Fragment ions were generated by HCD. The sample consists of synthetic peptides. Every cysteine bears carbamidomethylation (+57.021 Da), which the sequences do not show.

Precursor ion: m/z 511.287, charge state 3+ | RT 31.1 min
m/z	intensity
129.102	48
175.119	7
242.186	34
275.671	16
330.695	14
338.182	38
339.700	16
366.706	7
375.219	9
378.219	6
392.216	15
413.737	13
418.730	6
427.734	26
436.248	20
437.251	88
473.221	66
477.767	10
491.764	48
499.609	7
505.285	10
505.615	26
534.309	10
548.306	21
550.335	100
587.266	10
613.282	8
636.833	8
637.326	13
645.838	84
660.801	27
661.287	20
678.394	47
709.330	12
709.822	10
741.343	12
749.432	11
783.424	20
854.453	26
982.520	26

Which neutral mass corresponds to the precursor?
The value is 1530.839 Da, the product of (m/z − 1.00728) and 3.

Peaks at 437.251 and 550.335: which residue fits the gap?
The interval measures 113.084 and matches leucine or isoleucine (L/I), residue mass 113.084.

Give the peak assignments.
y1 +R at 175.119 | y2 +Y at 338.182 | y3 +V at 437.251 | y4 +L at 550.335 | y4^2 at 275.671 | y5 +Q at 678.394 | y5^2 at 339.700 | y6 +A at 749.432 | y6^2 at 375.219 | y11^2 at 645.838 | b2 +IK at 242.186 | b7 at 783.424 | b7^2 at 392.216 | b8^2 +A at 427.734 | b9 +Q at 982.520 | b9^2 at 491.764 | b10^2 +L at 548.306 | y6-17^2 at 366.706 | y11-18^2 at 636.833 | y11-17^2 at 637.326 | b8-18^2 at 418.730 | p-18^3 at 505.285 | p-17^3 at 505.615 | int PVTDEA at 613.282

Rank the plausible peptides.
* IKPVTDEAQLVYR - firm

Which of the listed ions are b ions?
b2, b7, b8, b9 and b10.

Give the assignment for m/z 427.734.
The peak at m/z 427.734 is the ion b8^2, which here means the first 8 residues (IKPVTDEA), charge 2+.

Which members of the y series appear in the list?
y1, y2, y3, y4, y5, y6 and y11.

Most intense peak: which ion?
m/z 550.335, ion y4, the last 4 residues (LVYR), charge 1+.